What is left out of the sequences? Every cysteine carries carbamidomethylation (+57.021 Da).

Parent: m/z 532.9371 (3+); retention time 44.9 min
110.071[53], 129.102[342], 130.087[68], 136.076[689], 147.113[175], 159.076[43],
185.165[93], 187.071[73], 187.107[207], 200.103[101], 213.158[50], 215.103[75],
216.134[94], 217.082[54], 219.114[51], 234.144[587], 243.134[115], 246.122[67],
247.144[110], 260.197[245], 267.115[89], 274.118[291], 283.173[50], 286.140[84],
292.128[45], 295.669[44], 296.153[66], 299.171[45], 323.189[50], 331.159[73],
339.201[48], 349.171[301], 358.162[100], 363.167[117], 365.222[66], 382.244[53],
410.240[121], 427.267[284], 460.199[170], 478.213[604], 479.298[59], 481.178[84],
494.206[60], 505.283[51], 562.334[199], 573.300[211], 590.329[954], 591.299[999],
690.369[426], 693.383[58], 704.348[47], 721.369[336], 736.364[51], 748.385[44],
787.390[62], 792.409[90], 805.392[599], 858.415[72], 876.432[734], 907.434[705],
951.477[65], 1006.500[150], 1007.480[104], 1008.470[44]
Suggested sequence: KVAQYMADVLEDSK, probability 99%
Mods: none | Elemental formula: C69H113N17O24S | Monoisotopic mass: 1595.7865 Da | Precursor error: +1.9 ppm | Matched intensity: 87% | Bonds covered: 10 of 13 | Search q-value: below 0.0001 | Measured neutral mass: 1595.789 Da
Matched peaks: 147.113 is y1, 234.144 is y2, 349.171 is y3, 478.213 is y4, 591.299 is y5, 296.153 is y5++, 690.369 is y6, 805.392 is y7, 876.432 is y8, 1007.480 is y9, 427.267 is b4, 590.329 is b5, 295.669 is b5++, 721.369 is b6, 792.409 is b7, 907.434 is b8, 1006.500 is b9, 129.102 is y1-H2O, 130.087 is y1-NH3, 216.134 is y2-H2O, 331.159 is y3-H2O, 460.199 is y4-H2O, 787.390 is y7-H2O, 858.415 is y8-H2O, 410.240 is b4-NH3, 573.300 is b5-NH3, 704.348 is b6-NH3, 562.334 is a5, 159.076 is int(AD-CO), 185.165 is int(VL-CO), 187.071 is int(AD), 187.107 is int(DV-CO), 200.103 is int(AQ), 213.158 is int(VL), 215.103 is int(DV), 243.134 is int(LE), 286.140 is int(ADV), 292.128 is int(QY), 299.171 is int(VAQ), 358.162 is int(LED), 363.167 is int(AQY), 481.178 is int(YMAD), 494.206 is int(AQYM), 136.076 is imm Y

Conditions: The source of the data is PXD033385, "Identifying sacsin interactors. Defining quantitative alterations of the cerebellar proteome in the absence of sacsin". Organisms in this study: Homo sapiens and Mus musculus. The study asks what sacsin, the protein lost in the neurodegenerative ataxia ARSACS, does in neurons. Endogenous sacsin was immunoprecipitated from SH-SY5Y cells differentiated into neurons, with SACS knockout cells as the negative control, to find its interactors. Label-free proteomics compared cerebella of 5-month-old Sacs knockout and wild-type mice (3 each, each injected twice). Proteolytic enzyme: trypsin. Tandem mass spectra were obtained by HCD.